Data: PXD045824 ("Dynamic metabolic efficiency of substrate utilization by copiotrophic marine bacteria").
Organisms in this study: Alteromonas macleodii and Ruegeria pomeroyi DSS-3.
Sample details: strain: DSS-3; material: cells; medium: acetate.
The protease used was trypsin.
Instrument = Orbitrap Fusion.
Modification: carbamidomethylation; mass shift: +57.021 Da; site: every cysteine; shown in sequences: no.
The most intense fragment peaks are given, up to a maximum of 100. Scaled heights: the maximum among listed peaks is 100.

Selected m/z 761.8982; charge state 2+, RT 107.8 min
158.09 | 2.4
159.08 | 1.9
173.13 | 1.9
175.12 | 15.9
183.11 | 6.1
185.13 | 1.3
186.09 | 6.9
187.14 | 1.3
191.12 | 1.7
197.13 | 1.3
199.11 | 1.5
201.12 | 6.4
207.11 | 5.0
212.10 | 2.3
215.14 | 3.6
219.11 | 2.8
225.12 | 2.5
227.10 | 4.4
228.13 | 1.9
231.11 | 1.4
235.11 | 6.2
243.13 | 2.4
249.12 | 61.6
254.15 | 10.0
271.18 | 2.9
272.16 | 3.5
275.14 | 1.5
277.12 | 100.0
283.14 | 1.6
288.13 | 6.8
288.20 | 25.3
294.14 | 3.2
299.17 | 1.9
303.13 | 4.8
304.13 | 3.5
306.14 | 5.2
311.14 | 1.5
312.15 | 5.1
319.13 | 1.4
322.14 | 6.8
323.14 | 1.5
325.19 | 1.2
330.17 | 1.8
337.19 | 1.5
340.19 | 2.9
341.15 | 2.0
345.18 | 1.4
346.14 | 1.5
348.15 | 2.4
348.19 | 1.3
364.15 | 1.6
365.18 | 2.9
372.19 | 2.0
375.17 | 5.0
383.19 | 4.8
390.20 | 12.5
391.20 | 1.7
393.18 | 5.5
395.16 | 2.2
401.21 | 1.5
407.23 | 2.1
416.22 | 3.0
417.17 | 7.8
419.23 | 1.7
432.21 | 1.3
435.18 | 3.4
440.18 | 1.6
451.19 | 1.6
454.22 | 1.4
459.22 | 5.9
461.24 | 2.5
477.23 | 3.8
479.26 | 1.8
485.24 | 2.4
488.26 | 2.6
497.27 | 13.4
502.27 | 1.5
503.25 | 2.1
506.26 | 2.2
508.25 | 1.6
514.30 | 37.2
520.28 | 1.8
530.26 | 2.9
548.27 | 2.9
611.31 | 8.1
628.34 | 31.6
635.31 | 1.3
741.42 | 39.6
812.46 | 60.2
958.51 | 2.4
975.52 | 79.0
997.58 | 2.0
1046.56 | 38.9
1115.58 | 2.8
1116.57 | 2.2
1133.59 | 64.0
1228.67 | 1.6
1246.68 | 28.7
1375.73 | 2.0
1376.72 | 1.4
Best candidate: FELSAYALNPEIR, 0.99
Modifications: none
Elemental formula: C70H107N17O21
Monoisotopic mass: 1521.7827 Da
Organism: Ruegeria pomeroyi
Order not shown by the fragments: F1-E2, P10-E11
Marked peaks: 158.09 y1-NH3 | 159.08 internal-SA | 173.13 internal-LS-CO | 175.12 y1 | 183.11 internal-LS-H2O | 185.13 internal-AL | 199.11 internal-PE-CO | 201.12 internal-LS | 207.11 internal-AY-CO | 212.10 internal-NP | 215.14 internal-EL-CO | 225.12 internal-EL-H2O | 227.10 internal-PE | 228.13 internal-LN | 235.11 internal-AY | 243.13 internal-EL | 249.12 a2 | 254.15 internal-LSA-H2O | 271.18 y2-NH3 | 272.16 internal-LSA | 277.12 b2 | 288.20 y2 | 299.17 internal-ALN | 304.13 internal-SAY-H2O | 306.14 internal-AYA | 312.15 internal-ELS-H2O | 322.14 internal-SAY | 325.19 internal-LNP | 330.17 internal-ELS | 340.19 internal-PEI | 341.15 internal-NPE | 348.19 internal-YAL | 372.19 b3-H2O | 390.20 b3 | 393.18 internal-SAYA | 459.22 b4-H2O | 477.23 b4 | 479.26 y8-H2O++ | 497.27 y4-NH3 | 514.30 y4 | 520.28 a5 | 530.26 b5-H2O | 548.27 b5 | 611.31 y5-NH3 | 628.34 y5 | 741.42 y6 | 812.46 y7 | 975.52 y8 | 1046.56 y9 | 1115.58 y10-H2O | 1116.57 y10-NH3 | 1133.59 y10 | 1228.67 y11-H2O | 1246.68 y11